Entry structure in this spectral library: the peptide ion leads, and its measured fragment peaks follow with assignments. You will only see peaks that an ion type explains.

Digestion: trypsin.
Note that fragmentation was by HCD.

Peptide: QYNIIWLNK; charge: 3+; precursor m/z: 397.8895
[
(84.082,12) [Imm-K-NH3]
(86.097,100) [Imm-L/I]
(87.056,5) [Imm-N]
(129.103,17) [y1-H2O]
(130.087,5) [y1-NH3]
(136.076,4) [Imm-Y]
(147.113,9) [y1]
(159.092,15) [Imm-W]
(244.129,6) [y2-NH3]
(261.156,23) [y2]
(264.134,3) [a2]
(272.176,9) [internal IW-CO]
(274.119,4) [b2-H2O]
(275.102,7) [b2-NH3]
(292.129,14) [b2]
(300.171,5) [internal IW]
(374.240,8) [y3]
(388.162,9) [b3-H2O]
(389.145,11) [b3-NH3]
(406.172,22) [b3]
(501.245,4) [b4-H2O]
(519.259,4) [b4]
(560.320,14) [y4]
]
Assignment confidence: firm, 99%

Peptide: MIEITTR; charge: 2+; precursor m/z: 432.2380
[
(74.061,22) [Imm-T]
(84.045,28) [Imm-E-H2O]
(86.097,100) [Imm-L/I]
(102.056,24) [Imm-E]
(104.053,51) [Imm-M]
(175.119,22) [y1]
(217.137,92) [a2]
(245.133,12) [b2]
(490.299,19) [y4]
(619.342,57) [y5]
]
Assignment confidence: good, 85%

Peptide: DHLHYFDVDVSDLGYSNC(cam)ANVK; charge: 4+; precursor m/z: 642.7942
[
(187.108,18) [internal VS]
(215.103,11) [internal DV]
(253.094,17) [b2]
(346.118,9) [internal NC(cam)A]
(360.225,13) [y3]
(366.178,14) [b3]
(431.262,15) [y4]
(464.702,33) [b7^2]
(503.237,20) [b4]
(514.235,9) [b8^2]
(562.743,10) [b9-H2O^2]
(571.749,100) [b9^2]
(591.288,48) [y5]
(621.283,16) [b10^2]
(655.797,9) [b11-H2O^2]
(666.299,20) [b5]
(705.336,28) [y6]
(713.307,15) [b18^3]
(722.313,25) [b12^2]
(792.368,67) [y7]
(813.365,12) [b6]
(928.394,22) [b7]
(955.431,15) [y8]
(1012.450,26) [y9]
(1027.465,17) [b8]
(1142.489,45) [b9]
]
Assignment confidence: firm, 99%

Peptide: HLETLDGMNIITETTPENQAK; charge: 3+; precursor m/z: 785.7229
[
(200.140,36) [y2-H2O]
(215.139,10) [internal TL]
(223.156,12) [a2]
(228.135,29) [internal NI]
(251.150,16) [b2]
(343.677,10) [y6^2]
(460.253,17) [y4]
(469.203,15) [internal PENQ]
(540.242,9) [internal PENQA]
(562.775,19) [b10^2]
(594.326,12) [b5]
(669.324,11) [y6-NH3]
(686.347,100) [y6]
(709.352,24) [b6]
(766.373,38) [b7]
(787.394,28) [y7]
(888.444,28) [y8]
(897.415,36) [b8]
(983.456,10) [a9]
(1011.457,95) [b9]
(1017.481,18) [y9]
(1118.533,53) [y10]
(1124.545,63) [b10]
(1231.615,12) [y11]
(1237.620,14) [b11]
]
Assignment confidence: firm, 99%